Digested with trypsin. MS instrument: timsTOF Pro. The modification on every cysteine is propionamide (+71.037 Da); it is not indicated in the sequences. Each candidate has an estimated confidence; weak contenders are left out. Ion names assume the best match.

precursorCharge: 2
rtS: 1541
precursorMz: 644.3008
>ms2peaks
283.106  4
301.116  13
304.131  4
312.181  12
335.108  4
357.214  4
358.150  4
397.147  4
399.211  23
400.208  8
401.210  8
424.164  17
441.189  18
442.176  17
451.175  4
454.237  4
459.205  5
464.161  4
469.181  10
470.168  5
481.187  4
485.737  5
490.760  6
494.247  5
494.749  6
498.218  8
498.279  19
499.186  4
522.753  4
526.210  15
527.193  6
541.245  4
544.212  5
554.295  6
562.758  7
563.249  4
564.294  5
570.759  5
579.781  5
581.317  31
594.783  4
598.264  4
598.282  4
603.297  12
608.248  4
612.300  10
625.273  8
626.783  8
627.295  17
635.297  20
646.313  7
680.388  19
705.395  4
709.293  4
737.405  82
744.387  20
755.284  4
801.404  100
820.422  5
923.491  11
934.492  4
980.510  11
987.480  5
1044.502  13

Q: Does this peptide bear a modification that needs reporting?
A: Yes, as follows: oxidation on M7.

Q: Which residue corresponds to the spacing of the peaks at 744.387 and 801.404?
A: The observed gap, 57.017, agrees with the residue mass of glycine (G), 57.021.

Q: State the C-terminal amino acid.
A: R, arginine.

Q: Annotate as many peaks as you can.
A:
312.181 y2
399.211 y3
498.279 y4
744.387 y6
801.404 y7
401.210 y7²⁺
987.480 y8
494.247 y8²⁺
1044.502 y9
522.753 y9²⁺
579.781 y10²⁺
301.116 b3
544.212 b5
581.317 y5-CH4SO
627.295 y5-H2O
680.388 y6-CH4SO
737.405 y7-CH4SO
923.491 y8-CH4SO
485.737 y8-NH3²⁺
980.510 y9-CH4SO
490.760 y9-CH4SO²⁺
283.106 b3-H2O
469.181 b4-H2O
470.168 b4-NH3
526.210 b5-H2O
527.193 b5-NH3
625.273 b6-H2O
612.300 p-CH4SO²⁺
635.297 p-H2O²⁺
304.131 internal GVM[Oxidation]
358.150 internal NGW
494.749 y8²⁺+i

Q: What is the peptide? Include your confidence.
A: ENGWGVM[Oxidation]VSHR - firm

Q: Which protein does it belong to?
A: Gamma-enolase (ENO2, P09104), residues 362 to 372.

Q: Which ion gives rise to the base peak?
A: The peak at m/z 801.404 is y7: the last 7 residues (GVMVSHR), charge 1+.

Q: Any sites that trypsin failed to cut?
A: None were missed.